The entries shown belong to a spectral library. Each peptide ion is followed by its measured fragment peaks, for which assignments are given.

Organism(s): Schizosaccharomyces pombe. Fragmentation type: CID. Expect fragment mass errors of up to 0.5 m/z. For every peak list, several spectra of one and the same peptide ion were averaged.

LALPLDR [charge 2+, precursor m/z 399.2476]
129.10 14
157.20 57
175.10 13
185.10 190 b2
187.20 17
215.10 19
225.10 12
227.10 12
250.80 23 y4++
253.10 185
254.60 14
255.20 36
273.20 16
298.20 227 b3
299.20 14
301.00 19
307.20 329 y5++
307.80 16
309.00 11
321.30 17
328.70 16
334.50 17
339.80 11
351.20 11
355.10 13
363.10 14
364.20 70
371.40 11
373.10 15
375.90 12
376.60 16
377.40 12
379.00 15
380.60 14
381.10 89
382.00 18
383.20 21
383.60 18
384.70 36
385.30 10
387.50 26
389.60 102
390.40 68
391.20 15
392.60 49
393.50 20
472.40 13
480.00 23
481.50 76
491.50 15
497.30 10
500.30 999 y4
501.40 54 y4 isotope
524.40 12
542.10 18
545.90 16
613.40 518 y5
614.40 40 y5 isotope
684.40 29 y6
Confidence: 0.95

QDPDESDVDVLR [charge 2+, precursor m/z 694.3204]
244.10 22 b2
288.40 30 y2
342.00 62
387.40 43 y3
404.40 19
415.30 14
430.40 20
439.20 29 b4-NH3
502.40 136 y4
503.40 14 y4 isotope
504.80 16
527.00 29
536.80 16
542.60 22
543.30 15
554.80 18
563.90 31
568.20 43 b5-NH3
569.30 20 b5-NH3 isotope
572.80 231 y10++
581.20 26
585.40 26 b5
587.10 24
601.30 61 y5
609.10 33
612.20 20
615.20 36
617.80 47
622.30 51
629.50 18
630.30 22
633.70 40
635.90 20
636.90 29
638.00 19
640.80 42
641.90 48
649.80 18
651.00 26
652.00 19
653.10 16
654.20 34 b6-H2O
655.00 40
656.30 16
657.30 32
658.80 125
659.40 159
662.20 25
663.20 32
664.40 48
665.20 19
667.30 31
668.00 99
669.80 16
672.90 55
675.70 43
676.70 169
677.60 34
679.30 32
681.90 49
682.50 73
685.20 999 precursor-H2O++
716.50 69 y6
717.40 15 y6 isotope
718.40 14
719.10 18
769.40 36 b7-H2O
770.20 41 b7-NH3
787.30 20
801.50 55
802.40 40
803.50 175 y7
804.40 37 y7 isotope
825.30 14
830.10 32
833.40 20
856.20 38
860.90 20
861.60 19
866.20 21
869.30 37 b8-NH3
874.50 32
886.50 17
889.60 30
895.40 34
898.80 15
914.40 23
921.00 17
932.50 50 y8
933.40 21 y8 isotope
936.20 17
983.70 30
984.30 52 b9-NH3
998.50 19
1001.60 20
1083.50 28 b10-NH3
1085.60 19
1144.50 198 y10
1145.60 55 y10 isotope
1197.30 23
Confidence: 0.99

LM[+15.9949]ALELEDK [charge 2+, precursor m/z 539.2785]
180.20 209
181.10 17
197.10 33
218.20 19
243.90 48
261.10 111 b2
262.10 85
263.30 12
282.10 21
283.20 18
284.10 13
314.30 13
318.10 15
332.20 100 b3
333.20 18
335.20 12
369.00 14
373.20 43 y3-H2O
391.40 28
417.30 24
421.30 15
426.20 21
445.20 45 b4
451.40 28
455.10 18
461.10 28
465.50 16
466.50 12
477.20 12
481.40 24
483.00 77
483.60 25
485.10 23
488.30 12
489.60 13
492.80 29
494.00 29
494.90 22
498.90 16
502.70 25
504.00 113 y4
505.60 43
507.50 238
508.70 30
511.20 24
512.60 69
513.70 30
516.20 19
517.10 33
518.10 26
521.00 85
522.00 44
523.30 34
524.70 18
528.10 32
530.10 291 precursor-H2O++
530.90 108
553.40 13
554.60 13
556.30 19
557.80 14
573.10 13
574.40 30 b5
576.30 16
610.00 17
613.40 17
614.80 27
615.40 50 y5-H2O
624.40 20
627.30 17
633.40 168 y5
634.40 34 y5 isotope
641.10 18
647.40 43
651.80 14
656.50 13
660.30 13
671.40 14
687.40 14
703.50 14
708.00 16
715.90 38
716.70 28
746.40 216 y6
747.40 50 y6 isotope
752.30 21
760.60 23
761.50 29
800.40 15
816.30 67 b7
817.50 999 y7
818.40 213 y7 isotope
858.40 29
859.50 35
890.80 12
930.40 53
931.50 46
932.60 15
964.60 53 y8
965.60 18 y8 isotope
Confidence: 0.99

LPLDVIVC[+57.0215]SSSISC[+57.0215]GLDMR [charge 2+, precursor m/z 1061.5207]
301.30 77
306.50 97
326.00 139
397.40 96
421.40 154 y3 or b4-H2O
538.40 290 b5
540.40 98
562.50 90
623.40 198 a6
695.40 67
720.40 126
721.10 61
734.60 91
750.50 302 b7
779.60 167
797.20 175
807.30 94
835.30 106
838.30 999 y7
851.30 168
872.20 92
948.20 606
951.50 199 y8
956.10 158
978.70 112
980.30 123
988.50 146
997.40 107 b9
1003.70 264
1008.90 124
1019.80 103
1021.10 107
1026.60 205
1030.60 118
1106.00 346
1125.30 179 y10
1126.80 115
1135.60 69
1154.70 155
1212.70 539 y11
1213.80 184 y11 isotope
1266.60 210 b12-H2O
1285.80 106
1297.10 108
1306.50 68
1311.80 82
1372.60 894 y12
1373.50 432 y12 isotope
1412.60 187
1429.60 64
1471.60 945 y13
1472.50 238 y13 isotope
1514.90 216
1549.00 120
1566.50 64 y14-H2O
1584.80 667 y14
1585.70 242 y14 isotope
1683.50 250
1684.50 124
1701.80 251 b16
1703.00 69 b16 isotope
1799.30 91
1817.60 135
1949.10 118
Confidence: 0.99

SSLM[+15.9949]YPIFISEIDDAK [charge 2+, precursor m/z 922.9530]
311.10 21
330.20 21
333.20 24 y3
399.20 23
400.40 22
417.20 28 b4-H2O
424.30 16
435.20 42 b4
448.30 42 y4
493.30 22
516.30 29
534.30 85
535.20 32
545.40 16
552.30 20
553.30 22
561.40 44
562.20 46
563.20 27
570.40 28
580.30 65 b5-H2O
598.20 102 b5
599.40 18
640.20 19
690.40 45 y6
695.30 21 b6
706.10 29
727.20 42
744.60 21
747.40 15
755.50 20
758.70 18
771.40 31
777.30 358 y7
778.40 67 y7 isotope
779.60 119 y13++
780.20 29
781.40 28
790.40 29 b7-H2O
808.30 74 b7
809.60 29
830.40 24
836.10 112 y14++
840.60 29
850.70 25
855.90 25
858.30 29
870.20 38
872.20 29
879.60 20
882.00 32
882.40 25
887.70 84
890.60 207
891.60 119
892.40 25
894.50 20
896.30 73
899.50 21
905.40 130
907.30 36
913.70 51
937.40 18 b8-H2O
955.40 54 b8
1004.50 26
1032.50 45
1033.50 30
1037.50 264 y9
1038.50 85 y9 isotope
1040.60 25
1050.50 55 b9-H2O
1051.30 28 b9-H2O isotope
1053.60 31
1068.50 120 b9
1069.50 50 b9 isotope
1127.70 17
1130.10 22
1137.60 20 b10-H2O
1150.50 40 y10
1152.40 16
1155.60 23 b10
1229.60 21 y11-H2O
1247.60 999 y11
1248.60 405 y11 isotope
1266.40 22
1284.60 25 b11
1338.00 26
1354.40 16
1397.60 38 b12
1410.70 307 y12
1411.60 142 y12 isotope
1512.70 37 b13
1557.70 34 y13
1558.80 23 y13 isotope
1627.60 40
1628.40 26
1662.60 15
1681.00 20
1698.70 30 b15
1700.00 24
Confidence: 0.99